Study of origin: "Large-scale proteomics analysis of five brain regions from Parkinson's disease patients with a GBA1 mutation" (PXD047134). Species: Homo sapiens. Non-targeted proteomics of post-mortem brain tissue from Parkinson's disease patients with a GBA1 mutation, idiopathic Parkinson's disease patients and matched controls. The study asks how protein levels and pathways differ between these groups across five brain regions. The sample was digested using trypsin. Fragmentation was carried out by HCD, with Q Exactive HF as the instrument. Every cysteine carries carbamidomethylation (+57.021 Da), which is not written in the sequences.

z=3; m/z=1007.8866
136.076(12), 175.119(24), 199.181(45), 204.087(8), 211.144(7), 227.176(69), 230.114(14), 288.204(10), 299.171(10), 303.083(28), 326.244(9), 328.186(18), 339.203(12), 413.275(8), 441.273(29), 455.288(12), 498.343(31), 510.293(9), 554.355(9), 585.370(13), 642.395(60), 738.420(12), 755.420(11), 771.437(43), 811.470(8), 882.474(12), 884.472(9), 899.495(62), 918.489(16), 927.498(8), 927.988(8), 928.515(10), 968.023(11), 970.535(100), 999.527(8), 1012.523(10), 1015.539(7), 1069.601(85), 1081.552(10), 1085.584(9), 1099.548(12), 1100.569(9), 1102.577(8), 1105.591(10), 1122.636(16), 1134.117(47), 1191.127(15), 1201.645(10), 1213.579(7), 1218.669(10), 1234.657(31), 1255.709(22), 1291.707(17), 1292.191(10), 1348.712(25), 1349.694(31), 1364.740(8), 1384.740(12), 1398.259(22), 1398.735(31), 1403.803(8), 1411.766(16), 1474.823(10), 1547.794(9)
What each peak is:
ion	m/z
y(1)	175.119
y(2)	288.204
y(4)	498.343
y(5)	585.370
y(6)	642.395
y(7)	771.437
y(8)	899.495
y(9)	970.535
y(10)	1069.601
y(12)	1255.709
y(13)	1384.740
y(14)	1547.794
y(21)^2+	1085.584
y(22)^2+	1134.117
y(23)^2+	1191.127
y(24)^2+	1234.657
y(26)^2+	1348.712
y(27)^2+	1398.259
b(2)	227.176
b(3)	326.244
b(4)	441.273
b(5)	554.355
b(7)	755.420
b(11)	1122.636
b(14)	1403.803
b(15)	1474.823
b(18)^2+	927.498
y(8)-NH3	882.474
b(11)-NH3	1105.591
b(12)-H2O	1201.645
b(18)-H2O^2+	918.489
b(19)-H2O^2+	968.023
a(2)	199.181
a(4)	413.275
int(PI)	211.144
int(VAQ)	299.171
int(LVD)	328.186
imm(Y)	136.076
Putative peptide: ILVDLSNPGGRPALAYESVVAQEGSPILR
Conf.: near certain
Theoretical neutral mass: 3020.6295 Da
Mass error: +2.8 ppm
Share of listed intensity explained: 75%
Bond coverage: 22 of 28
Protein: Plexin-A1 (PLXNA1, Q9UIW2)
Location: 460-488
Observed mass: 3020.638 Da